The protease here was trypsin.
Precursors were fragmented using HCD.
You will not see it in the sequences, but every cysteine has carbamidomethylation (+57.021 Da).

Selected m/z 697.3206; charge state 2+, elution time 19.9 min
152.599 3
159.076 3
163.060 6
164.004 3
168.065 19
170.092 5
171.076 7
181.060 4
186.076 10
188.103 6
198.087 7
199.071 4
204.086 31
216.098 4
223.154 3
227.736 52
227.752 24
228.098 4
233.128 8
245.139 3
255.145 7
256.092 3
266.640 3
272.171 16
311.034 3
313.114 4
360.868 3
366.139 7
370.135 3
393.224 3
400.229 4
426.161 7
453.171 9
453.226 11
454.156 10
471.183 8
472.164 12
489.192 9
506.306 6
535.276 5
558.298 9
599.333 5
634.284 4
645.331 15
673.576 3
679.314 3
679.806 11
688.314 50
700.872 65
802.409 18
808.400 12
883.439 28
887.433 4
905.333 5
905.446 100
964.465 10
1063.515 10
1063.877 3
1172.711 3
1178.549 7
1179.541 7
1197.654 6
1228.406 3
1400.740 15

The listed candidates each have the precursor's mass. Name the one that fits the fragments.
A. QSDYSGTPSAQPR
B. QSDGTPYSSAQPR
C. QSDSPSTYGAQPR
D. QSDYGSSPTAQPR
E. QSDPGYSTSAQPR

B - QSDGTPYSSAQPR. Matched b and y ion counts: 6 for A, 11 for B, 5 for C, 5 for D and 6 for E.

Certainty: almost certain, 99%
Peaks accounted for:
  272.171 y2
  400.229 y3
  558.298 y5
  645.331 y6
  808.400 y7
  905.446 y8
  453.226 y8²⁺
  1063.515 y10
  1178.549 y11
  216.098 b2
  489.192 b5
  255.145 y2-NH3
  887.433 y8-H2O
  198.087 b2-H2O
  199.071 b2-NH3
  313.114 b3-H2O
  370.135 b4-H2O
  471.183 b5-H2O
  472.164 b5-NH3
  188.103 a2
  688.314 precursor-H2O²⁺
  159.076 internal-GT
  634.284 internal-PYSSAQ